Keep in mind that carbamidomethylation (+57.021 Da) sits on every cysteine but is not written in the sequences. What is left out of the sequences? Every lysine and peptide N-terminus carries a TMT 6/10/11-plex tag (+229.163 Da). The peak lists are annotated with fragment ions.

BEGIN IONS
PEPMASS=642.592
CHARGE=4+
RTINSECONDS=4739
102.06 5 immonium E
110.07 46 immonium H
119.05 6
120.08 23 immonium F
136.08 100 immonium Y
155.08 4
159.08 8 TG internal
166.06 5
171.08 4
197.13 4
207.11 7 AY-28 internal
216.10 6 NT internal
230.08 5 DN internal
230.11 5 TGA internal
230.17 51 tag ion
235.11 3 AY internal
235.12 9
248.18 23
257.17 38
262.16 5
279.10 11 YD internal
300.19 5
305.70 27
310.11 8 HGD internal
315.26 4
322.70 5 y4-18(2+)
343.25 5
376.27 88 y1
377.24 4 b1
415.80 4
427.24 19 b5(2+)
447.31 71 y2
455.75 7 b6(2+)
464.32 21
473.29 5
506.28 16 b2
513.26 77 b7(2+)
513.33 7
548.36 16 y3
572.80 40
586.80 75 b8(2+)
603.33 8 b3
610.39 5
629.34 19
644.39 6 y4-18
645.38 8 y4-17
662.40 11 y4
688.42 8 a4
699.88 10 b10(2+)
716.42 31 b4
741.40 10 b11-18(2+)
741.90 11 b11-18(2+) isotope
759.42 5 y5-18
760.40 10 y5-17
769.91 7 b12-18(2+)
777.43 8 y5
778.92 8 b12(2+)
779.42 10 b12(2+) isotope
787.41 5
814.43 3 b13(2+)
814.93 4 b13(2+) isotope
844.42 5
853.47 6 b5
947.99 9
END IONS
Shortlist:
* FEPIHGDFLLTGAYDNTAK (confidence 0.99)
Cleavages seen: 16 of 18
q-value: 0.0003
Measured neutral mass: 2566.339 Da
Order not shown by the fragments: T11-G12

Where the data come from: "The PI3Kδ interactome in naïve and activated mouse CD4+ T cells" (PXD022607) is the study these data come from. Organism of origin: Mus musculus. Sample details: material: CD4+ T cell blasts; extract: streptavidin affinity purification; mixed: p110δ-AviTag vs control pull-down, unstimulated vs TCR-stimulated. Protein digestion was performed with trypsin. Spectra were recorded on Q Exactive Plus using HCD fragmentation.